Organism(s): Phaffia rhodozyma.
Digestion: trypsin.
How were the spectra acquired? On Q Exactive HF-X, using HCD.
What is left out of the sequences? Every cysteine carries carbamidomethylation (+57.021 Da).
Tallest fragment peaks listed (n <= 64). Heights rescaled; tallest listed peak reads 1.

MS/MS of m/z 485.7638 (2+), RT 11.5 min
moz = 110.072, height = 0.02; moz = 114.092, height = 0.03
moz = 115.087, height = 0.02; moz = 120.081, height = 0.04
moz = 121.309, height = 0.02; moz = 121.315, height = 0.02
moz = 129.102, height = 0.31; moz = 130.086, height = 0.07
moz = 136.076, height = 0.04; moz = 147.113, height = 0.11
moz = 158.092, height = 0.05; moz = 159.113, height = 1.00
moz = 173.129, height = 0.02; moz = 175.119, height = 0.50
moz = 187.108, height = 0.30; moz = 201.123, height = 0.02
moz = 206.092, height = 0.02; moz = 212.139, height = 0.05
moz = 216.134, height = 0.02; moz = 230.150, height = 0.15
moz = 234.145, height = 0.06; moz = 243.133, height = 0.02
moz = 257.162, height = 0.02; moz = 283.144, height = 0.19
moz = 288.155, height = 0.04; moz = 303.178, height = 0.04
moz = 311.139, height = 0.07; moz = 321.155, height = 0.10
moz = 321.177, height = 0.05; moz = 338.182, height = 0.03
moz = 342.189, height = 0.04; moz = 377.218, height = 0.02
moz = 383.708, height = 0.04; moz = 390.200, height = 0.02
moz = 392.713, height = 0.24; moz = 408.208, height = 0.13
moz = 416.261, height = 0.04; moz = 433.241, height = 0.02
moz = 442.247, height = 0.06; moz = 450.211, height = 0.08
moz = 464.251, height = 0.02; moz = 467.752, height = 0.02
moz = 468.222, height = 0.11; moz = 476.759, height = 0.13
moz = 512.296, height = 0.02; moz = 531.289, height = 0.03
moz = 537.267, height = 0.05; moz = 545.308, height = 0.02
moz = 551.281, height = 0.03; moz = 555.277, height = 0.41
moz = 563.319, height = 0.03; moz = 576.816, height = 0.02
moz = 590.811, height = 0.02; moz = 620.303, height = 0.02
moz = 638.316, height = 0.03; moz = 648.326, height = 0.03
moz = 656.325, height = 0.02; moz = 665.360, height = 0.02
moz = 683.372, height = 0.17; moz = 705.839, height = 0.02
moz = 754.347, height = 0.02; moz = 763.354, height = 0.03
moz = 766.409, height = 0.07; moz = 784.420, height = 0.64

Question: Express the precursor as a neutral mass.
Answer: In daltons, 969.513, from (m/z − 1.00728) × 2.

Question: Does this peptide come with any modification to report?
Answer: No, there is none to report.

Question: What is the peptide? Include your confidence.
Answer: SVTKFSSSK
Match confidence: 99%

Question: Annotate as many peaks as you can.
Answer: y1 (147.113), y2 (234.145), y3 (321.177), y4 (408.208), y5 (555.277), y6 (683.372), y6++ (342.189), y7 (784.420), y7++ (392.713), y8++ (442.247), b2 (187.108), b3 (288.155), b5 (563.319), y1-H2O (129.102), y1-NH3 (130.086), y2-H2O (216.134), y4-H2O (390.200), y5-H2O (537.267), y6-H2O (665.360), y7-H2O (766.409), y7-H2O++ (383.708), y8-H2O++ (433.241), b5-H2O (545.308), a2 (159.113), parent-H2O++ (476.759), int VT-CO (173.129), int VT (201.123), int TK-H2O (212.139), int TK (230.150), int TKF (377.218), int TKFS (464.251), F immonium (120.081)

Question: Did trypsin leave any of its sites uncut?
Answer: 1, on the C-terminal side of K4.